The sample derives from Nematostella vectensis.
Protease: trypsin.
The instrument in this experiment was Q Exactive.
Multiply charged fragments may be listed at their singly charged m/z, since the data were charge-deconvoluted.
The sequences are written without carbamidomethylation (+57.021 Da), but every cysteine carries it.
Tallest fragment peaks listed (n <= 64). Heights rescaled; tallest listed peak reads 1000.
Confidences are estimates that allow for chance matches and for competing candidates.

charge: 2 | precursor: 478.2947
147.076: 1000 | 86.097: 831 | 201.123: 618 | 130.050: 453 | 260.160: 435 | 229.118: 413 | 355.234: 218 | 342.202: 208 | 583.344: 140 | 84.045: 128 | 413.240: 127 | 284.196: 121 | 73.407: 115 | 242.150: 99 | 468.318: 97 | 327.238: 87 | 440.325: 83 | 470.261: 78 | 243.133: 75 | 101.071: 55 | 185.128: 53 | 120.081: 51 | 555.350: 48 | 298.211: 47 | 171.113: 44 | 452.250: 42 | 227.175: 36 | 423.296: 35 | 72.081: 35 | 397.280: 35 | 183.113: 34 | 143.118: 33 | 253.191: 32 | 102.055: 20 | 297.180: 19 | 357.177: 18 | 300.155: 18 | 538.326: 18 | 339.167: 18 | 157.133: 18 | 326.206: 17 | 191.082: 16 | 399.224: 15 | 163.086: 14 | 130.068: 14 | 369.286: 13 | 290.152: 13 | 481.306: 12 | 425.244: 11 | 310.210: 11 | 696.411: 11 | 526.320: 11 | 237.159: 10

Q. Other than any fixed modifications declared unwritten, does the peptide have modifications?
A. No modification to report.

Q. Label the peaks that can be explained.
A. y1 +Q (147.076), y2 +L (260.160), b2 +DL (229.118), b3 +L (342.202), b4 +A (413.240), b5 +L (526.320), b6 +G (583.344), y1-NH3 (130.050), y2-H2O (242.150), y2-NH3 (243.133), y3-H2O (355.234), a2 (201.123), a6 (555.350), internal LG-CO (143.118), internal LA-CO (157.133), internal LG (171.113), internal LA (185.128), internal LL (227.175), internal LGI (284.196), internal LLA (298.211), internal LGIL (397.280), imm(Q-NH3) (84.045), imm(L/I) (86.097), imm(Q) (101.071)

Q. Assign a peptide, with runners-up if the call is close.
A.
* DLLALGILQ (firm)

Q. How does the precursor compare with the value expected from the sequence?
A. Compared with the calculated m/z (478.2948), the error amounts to -0.1 ppm.

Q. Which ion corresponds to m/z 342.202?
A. m/z 342.202 represents b3, namely the first 3 residues (DLL), charge 1+.